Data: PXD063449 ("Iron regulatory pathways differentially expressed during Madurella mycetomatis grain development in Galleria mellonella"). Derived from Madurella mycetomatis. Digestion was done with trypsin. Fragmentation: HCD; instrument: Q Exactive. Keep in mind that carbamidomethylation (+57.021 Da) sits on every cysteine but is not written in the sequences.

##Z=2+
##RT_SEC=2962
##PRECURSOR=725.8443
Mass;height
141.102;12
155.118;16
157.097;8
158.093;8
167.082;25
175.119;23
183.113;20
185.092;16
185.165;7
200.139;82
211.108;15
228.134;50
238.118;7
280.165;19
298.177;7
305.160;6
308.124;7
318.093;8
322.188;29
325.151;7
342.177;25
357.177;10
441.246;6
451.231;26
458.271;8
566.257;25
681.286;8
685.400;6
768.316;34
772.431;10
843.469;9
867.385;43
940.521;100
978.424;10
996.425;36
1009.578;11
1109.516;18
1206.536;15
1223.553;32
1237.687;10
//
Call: NINLEVSDDEFR [high, 99%]
Molecular formula: C61H95N17O24
Monoisotopic mass: 1449.6736 Da
Precursor error: +0.3 ppm
Bond coverage: 10 of 11
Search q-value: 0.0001
From protein: Polyadenylate-binding protein (MMYC01_207525, A0A175VW94)
Protein positions: 252-263
Neutral mass: 1449.674 Da
Residues the ladder does not order: N1-I2
Marked peaks: 200.139: a2 | 228.134: b2 | 867.385: y7 | 996.425: y8 | 768.316: y6 | 1223.553: y10 | 322.188: y2 | 451.231: y3 | 566.257: y4 | 342.177: b3 | 175.119: y1 | 1109.516: y9 | 211.108: b2-NH3 | 1206.536: y10-NH3 | 357.177: internal-NLE | 978.424: y8-H2O | 681.286: y5 | 158.093: y1-NH3 | 318.093: internal-SDD | 325.151: b3-NH3 | 305.160: y2-NH3